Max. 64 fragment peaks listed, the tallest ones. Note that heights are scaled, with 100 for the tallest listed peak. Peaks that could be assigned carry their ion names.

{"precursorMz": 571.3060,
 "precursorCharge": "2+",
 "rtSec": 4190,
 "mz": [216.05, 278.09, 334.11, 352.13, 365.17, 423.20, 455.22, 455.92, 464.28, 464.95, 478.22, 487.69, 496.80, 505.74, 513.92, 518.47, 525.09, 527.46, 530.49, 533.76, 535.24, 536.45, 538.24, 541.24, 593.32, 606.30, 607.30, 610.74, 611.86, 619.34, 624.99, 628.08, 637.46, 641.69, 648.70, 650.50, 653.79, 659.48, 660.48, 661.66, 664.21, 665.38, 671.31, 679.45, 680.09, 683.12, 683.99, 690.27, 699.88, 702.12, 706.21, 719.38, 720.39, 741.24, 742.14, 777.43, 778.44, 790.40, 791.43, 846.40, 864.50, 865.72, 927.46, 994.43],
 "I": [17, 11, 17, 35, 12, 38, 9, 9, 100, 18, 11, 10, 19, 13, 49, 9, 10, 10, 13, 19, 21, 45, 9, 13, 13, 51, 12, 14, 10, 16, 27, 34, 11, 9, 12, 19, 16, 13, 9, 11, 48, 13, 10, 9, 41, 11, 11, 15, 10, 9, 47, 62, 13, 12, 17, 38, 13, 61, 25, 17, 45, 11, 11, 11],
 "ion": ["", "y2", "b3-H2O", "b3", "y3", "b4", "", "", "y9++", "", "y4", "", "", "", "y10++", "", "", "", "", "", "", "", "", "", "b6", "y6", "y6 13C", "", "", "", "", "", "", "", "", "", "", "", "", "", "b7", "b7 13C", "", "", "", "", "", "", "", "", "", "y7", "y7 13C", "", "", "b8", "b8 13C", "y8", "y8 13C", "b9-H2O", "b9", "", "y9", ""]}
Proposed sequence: DVHALGALSKM
Est. probability: 99%
Alternatives: none
Matched intensity: 51%
Bond coverage: 9 of 10
Neutral mass: 1140.597 Da
Stretches of unproven order: K10-M11

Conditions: The sample derives from Schizosaccharomyces pombe OY26. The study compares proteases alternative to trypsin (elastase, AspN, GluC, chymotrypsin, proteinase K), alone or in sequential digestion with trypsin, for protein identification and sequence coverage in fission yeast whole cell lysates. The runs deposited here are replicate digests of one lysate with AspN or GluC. Experimental condition: strain: oy26; material: whole cell lysate; extract: in-gel digest with AspN. Protease for the digest: Asp-N. Measured on LTQ Orbitrap Elite (CID). Expect fragment mass errors of up to 0.5 m/z.